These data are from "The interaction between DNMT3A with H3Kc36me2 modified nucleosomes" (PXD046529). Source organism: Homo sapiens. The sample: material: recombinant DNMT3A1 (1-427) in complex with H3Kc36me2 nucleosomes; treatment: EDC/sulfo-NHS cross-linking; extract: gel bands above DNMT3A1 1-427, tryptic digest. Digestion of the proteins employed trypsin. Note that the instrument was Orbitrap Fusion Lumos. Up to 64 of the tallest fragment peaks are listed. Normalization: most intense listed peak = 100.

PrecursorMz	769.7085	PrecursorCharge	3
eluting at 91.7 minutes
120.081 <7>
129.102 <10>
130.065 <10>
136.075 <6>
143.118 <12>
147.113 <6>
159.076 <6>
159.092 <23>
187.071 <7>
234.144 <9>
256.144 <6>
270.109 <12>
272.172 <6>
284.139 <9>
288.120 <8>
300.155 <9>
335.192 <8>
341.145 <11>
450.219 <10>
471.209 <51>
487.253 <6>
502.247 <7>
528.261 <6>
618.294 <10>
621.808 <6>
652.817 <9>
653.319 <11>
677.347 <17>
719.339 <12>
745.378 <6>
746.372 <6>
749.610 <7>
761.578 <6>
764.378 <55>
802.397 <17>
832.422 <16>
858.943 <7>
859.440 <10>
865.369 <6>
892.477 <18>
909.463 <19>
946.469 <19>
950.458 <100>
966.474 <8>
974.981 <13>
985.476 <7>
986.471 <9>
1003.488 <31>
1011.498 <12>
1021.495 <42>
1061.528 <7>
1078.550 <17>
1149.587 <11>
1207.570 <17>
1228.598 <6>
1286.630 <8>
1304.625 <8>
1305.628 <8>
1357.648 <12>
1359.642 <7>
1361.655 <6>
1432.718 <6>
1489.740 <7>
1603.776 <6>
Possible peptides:
1. KGETAMTINGPWAWSNIDTSK	99%
Molecular formula: C101H155N27O33S; Matched intensity: 59%; Backbone bonds with an ion: 15 of 20; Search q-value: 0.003; Protein: Maltose/maltodextrin-binding periplasmic protein (malE, P0AEX9); Location: 245-265; Observed mass: 2306.104 Da; Order taken from the database: K1-A5, N16-I17
Matched peaks:
120.081 <7> ?
129.102 <10> y1-H2O
130.065 <10> ?
136.075 <6> ?
143.118 <12> ?
147.113 <6> y1
159.076 <6> internal GE-CO
159.092 <23> ?
187.071 <7> internal GE
234.144 <9> y2
256.144 <6> internal PW-CO
270.109 <12> internal GET-H2O
272.172 <6> ?
284.139 <9> internal PW
288.120 <8> internal GET
300.155 <9> ?
335.192 <8> y3
341.145 <11> ?
450.219 <10> y4
471.209 <51> ?
487.253 <6> b5
502.247 <7> b10(2+)
528.261 <6> ?
618.294 <10> b6
621.808 <6> ?
652.817 <9> y11(2+)
653.319 <11> y11(2+) iso1
677.347 <17> y6
719.339 <12> b7
745.378 <6> ?
746.372 <6> y7-H2O
749.610 <7> ?
761.578 <6> ?
764.378 <55> y7
802.397 <17> ?
832.422 <16> b8
858.943 <7> ?
859.440 <10> ?
865.369 <6> ?
892.477 <18> ?
909.463 <19> ?
946.469 <19> b9
950.458 <100> y8
966.474 <8> ?
974.981 <13> ?
985.476 <7> b10-H2O
986.471 <9> ?
1003.488 <31> b10
1011.498 <12> ?
1021.495 <42> y9
1061.528 <7> ?
1078.550 <17> ?
1149.587 <11> ?
1207.570 <17> y10
1228.598 <6> ?
1286.630 <8> b12
1304.625 <8> y11
1305.628 <8> y11 iso1
1357.648 <12> b13
1359.642 <7> ?
1361.655 <6> y12
1432.718 <6> ?
1489.740 <7> ?
1603.776 <6> ?